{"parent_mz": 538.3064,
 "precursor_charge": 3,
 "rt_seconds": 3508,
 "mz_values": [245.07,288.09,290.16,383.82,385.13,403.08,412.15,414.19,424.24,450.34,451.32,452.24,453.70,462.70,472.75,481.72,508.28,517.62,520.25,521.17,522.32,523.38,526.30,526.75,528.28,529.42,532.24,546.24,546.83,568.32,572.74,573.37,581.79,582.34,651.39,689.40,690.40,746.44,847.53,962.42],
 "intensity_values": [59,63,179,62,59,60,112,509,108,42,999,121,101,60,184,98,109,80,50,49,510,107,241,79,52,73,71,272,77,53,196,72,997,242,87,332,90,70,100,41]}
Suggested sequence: [TMTpro]-LDGVGTDEAK[TMTpro] (firm)
Formula: C57[13C]14H119N13[15N]4O24
Theoretical neutral mass: 1611.8965 Da
Error: +0.5 ppm
Backbone bonds with an ion: 6 of 9
Source protein: Transaldolase (tal, A0A291Q5R4)
Organism: Streptomyces formicae
Precursor neutral mass: 1611.897 Da
Fragment ions:
451.32 → y1
581.79 → b9^2+
522.32 → y2
689.40 → b4
546.24 → b8^2+
572.74 → b9-H2O^2+
472.75 → b7-H2O^2+
452.24 → y1 iso1
424.24 → b6^2+
523.38 → y2 iso1
453.70 → y6-H2O^2+
847.53 → b6
481.72 → b7^2+
690.40 → b4 iso1
651.39 → y3
746.44 → b5
383.82 → y4^2+
462.70 → y6^2+
962.42 → b7

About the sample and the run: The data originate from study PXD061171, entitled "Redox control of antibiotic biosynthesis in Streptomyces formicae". Organism of origin: Streptomyces formicae. Sample conditions: material: whole-cell biomass; medium: SFM agar; time: 5 days growth. enzyme=trypsin. The peptide ions were fragmented by CID; the mass spectrometer was Orbitrap Eclipse. Fragment m/z values are accurate only to about 0.5.